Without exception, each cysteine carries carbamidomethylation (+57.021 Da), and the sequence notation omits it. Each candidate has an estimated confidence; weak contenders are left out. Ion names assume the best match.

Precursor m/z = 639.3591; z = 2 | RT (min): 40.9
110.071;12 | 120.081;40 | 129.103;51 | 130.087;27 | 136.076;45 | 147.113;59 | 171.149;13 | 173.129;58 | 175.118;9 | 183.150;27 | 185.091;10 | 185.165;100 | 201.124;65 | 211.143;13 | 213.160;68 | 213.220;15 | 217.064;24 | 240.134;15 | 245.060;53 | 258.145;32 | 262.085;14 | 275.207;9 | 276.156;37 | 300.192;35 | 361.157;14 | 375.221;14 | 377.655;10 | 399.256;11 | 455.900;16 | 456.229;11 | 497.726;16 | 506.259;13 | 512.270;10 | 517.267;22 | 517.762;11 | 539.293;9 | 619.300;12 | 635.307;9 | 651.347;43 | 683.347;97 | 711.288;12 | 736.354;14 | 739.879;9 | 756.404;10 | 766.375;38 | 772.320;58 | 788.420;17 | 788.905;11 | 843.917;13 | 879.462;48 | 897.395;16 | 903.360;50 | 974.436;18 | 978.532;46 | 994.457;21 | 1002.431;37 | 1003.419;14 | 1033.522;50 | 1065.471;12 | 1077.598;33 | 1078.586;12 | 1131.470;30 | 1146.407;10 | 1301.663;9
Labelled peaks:
- y1, 147.11
- y2, 275.21
- y5, 619.30
- y6, 766.38
- y7, 879.46
- y8, 978.53
- y9, 1077.60
- y9^2, 539.29
- b2, 201.12
- b3, 300.19
- b4, 399.26
- y1-H2O, 129.10
- y1-NH3, 130.09
- a2, 173.13
- F immonium, 120.08
Proposed peptide: SIVVLFDNDKK (confidence 0.99)
Modified residues: none
Elemental formula: C58H96N14O18
Monoisotopic mass: 1276.7027 Da
Matched intensity: 31%
Protein match: Mucin-5B (muc2.1, A0AC58IXE6)
Protein's organism: Danio rerio
Neutral mass: 1276.704 Da
Order not fixed by the main ion series: S1-I2, D7-D9

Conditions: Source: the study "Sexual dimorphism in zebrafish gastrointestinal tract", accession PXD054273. The sample under study is from Danio rerio. Sample details: material: gastrointestinal tract. The proteins underwent trypsin digestion. Instrument: Q Exactive HF (fragmentation by HCD).